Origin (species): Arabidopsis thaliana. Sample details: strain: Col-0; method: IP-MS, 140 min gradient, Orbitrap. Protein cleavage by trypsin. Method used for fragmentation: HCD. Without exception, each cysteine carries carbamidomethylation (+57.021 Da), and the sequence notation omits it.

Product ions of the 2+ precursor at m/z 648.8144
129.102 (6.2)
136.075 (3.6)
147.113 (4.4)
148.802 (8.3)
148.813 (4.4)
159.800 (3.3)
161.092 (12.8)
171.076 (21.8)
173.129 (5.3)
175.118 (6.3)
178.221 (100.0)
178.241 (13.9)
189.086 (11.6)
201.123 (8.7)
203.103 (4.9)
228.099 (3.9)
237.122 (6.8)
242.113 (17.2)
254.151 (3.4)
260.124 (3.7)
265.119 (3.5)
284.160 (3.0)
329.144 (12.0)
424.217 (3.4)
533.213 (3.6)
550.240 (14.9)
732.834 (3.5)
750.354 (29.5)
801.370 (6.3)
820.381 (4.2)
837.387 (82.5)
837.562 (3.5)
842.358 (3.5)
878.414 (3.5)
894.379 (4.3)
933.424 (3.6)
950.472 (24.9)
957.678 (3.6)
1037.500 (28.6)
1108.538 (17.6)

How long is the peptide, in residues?
Number of residues: 12.

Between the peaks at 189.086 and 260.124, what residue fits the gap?
For a gap of 71.038, the match is alanine (A), with residue mass 71.037.

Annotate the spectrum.
175.118 y1 +R | 550.240 y4 +CSQ | 750.354 y6 +TV | 837.387 y7 +S | 950.472 y8 +L | 1037.500 y9 +S | 1108.538 y10 +A | 189.086 b2 +TS | 260.124 b3 +A | 533.213 y4-NH3 | 171.076 b2-H2O | 242.113 b3-H2O | 329.144 b4-H2O | 161.092 a2 | 173.129 int(SL-CO) | 201.123 int(SL)

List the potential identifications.
TSASLSTVCSQR 0.99